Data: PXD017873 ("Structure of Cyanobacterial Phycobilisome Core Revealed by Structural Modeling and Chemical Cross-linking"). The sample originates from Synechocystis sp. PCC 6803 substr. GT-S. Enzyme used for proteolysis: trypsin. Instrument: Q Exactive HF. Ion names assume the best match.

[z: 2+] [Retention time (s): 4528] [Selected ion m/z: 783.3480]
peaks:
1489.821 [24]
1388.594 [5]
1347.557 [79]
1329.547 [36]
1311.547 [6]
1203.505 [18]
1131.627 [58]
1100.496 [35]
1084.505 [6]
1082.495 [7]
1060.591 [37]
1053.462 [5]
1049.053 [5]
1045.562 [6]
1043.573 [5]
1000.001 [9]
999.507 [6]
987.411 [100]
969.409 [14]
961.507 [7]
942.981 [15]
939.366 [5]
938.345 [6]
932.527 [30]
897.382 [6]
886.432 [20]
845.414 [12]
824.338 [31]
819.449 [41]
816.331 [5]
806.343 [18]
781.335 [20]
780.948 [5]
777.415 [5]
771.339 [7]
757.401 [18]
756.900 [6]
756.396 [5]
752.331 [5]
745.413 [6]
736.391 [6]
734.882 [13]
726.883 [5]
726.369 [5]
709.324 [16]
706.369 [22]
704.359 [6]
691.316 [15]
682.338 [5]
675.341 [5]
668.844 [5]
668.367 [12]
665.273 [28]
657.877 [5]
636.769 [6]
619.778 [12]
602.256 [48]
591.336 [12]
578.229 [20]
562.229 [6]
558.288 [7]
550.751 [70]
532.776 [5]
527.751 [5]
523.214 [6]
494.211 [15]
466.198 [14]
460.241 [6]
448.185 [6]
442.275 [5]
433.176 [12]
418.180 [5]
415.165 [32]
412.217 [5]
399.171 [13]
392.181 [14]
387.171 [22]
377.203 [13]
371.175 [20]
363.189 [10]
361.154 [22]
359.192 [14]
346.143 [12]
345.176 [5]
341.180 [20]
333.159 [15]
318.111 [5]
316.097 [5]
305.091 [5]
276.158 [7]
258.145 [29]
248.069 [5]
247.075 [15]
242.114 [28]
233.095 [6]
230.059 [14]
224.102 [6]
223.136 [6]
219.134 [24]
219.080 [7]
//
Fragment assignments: 219.134 -> y2, 276.158 -> y3, 363.189 -> y4, 466.198 -> y5, 433.176 -> b4, 709.324 -> b6, 824.338 -> b7, 987.411 -> b8, 1100.496 -> b9, 1203.505 -> b10, 1347.557 -> b12, 258.145 -> y3-H2O, 345.176 -> y4-H2O, 448.185 -> y5-H2O, 316.097 -> b3-H2O, 415.165 -> b4-H2O, 578.229 -> b5-H2O, 691.316 -> b6-H2O, 806.343 -> b7-H2O, 969.409 -> b8-H2O, 1082.495 -> b9-H2O, 1329.547 -> b12-H2O, 230.059 -> internal CSG-H2O, 248.069 -> internal CSG, 361.154 -> internal ICSG, 392.181 -> internal YLD
Proposed peptides:
1. EM(ox)GVYLDYICSGLS [99%]
Theoretical neutral mass: 1564.6789 Da | Precursor mass error: +1.6 ppm | Intensity explained: 39% | Bond coverage: 8 of 13 | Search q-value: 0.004 | Stretches of unproven order: E1-V4, Y5-L6, L13-S14